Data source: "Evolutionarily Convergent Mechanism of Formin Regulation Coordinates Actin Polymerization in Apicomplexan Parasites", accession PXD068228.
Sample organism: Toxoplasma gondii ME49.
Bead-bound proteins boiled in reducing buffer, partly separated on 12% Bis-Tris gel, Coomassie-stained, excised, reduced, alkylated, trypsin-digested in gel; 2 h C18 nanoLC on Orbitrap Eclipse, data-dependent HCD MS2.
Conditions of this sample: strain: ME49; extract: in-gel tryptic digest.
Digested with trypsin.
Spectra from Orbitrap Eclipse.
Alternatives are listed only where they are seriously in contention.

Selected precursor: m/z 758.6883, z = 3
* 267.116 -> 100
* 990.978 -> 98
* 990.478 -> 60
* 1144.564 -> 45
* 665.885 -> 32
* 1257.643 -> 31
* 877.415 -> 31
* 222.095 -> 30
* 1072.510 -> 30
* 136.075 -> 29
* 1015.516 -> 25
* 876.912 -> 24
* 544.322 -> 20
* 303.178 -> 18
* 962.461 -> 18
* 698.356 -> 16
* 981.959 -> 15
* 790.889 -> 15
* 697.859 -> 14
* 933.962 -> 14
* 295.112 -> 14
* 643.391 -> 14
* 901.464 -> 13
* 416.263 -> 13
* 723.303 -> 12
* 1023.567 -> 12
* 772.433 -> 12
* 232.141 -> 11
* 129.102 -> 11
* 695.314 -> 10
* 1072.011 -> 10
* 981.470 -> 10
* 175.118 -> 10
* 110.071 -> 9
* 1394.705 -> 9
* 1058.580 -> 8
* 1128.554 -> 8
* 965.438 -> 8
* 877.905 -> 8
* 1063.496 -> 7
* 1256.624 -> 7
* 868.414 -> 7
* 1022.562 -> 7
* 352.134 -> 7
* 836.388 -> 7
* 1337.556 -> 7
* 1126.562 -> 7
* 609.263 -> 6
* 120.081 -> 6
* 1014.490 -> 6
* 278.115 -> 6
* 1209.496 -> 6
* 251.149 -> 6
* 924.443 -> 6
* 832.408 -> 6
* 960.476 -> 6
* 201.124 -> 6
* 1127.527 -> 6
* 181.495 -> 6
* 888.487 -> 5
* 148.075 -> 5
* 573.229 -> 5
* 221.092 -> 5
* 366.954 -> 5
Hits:
- MYGGLGDGEHLENEEVQIAGR [99%]
PTMs: none
Monoisotopic mass: 2273.0383 Da
Cleavages seen: 16 of 20
Source protein: Lysine--tRNA ligase (TGME49_205710, S8F2I2)
Protein positions: 170-190
Species: Toxoplasma gondii
Precursor neutral mass: 2273.043 Da
Residues the ladder does not order: G4-L5, G6-D7, G8-E9, N13-E14
Identified fragments: imm(H) 110.071, imm(Y) 136.075, y1 175.118, internal YG 221.092, y2 232.141, internal HL 251.149, a2 267.116, internal YGG 278.115, b2 295.112, y3 303.178, b3 352.134, y4 416.263, y5 544.322, y6 643.391, y12²⁺ 697.859, y12²⁺ 13C 698.356, y7 772.433, y14²⁺ 790.889, y16²⁺ 876.912, y16²⁺ 13C 877.415, y17-H2O²⁺ 924.443, y19-H2O²⁺ 981.470, y19-NH3²⁺ 981.959, y19²⁺ 990.478, y19²⁺ 13C 990.978, y9 1015.516, y20-NH3²⁺ 1063.496, y20²⁺ 1072.011, y10-H2O 1126.562, y10-NH3 1127.527, y10 1144.564, y11 1257.643, y12 1394.705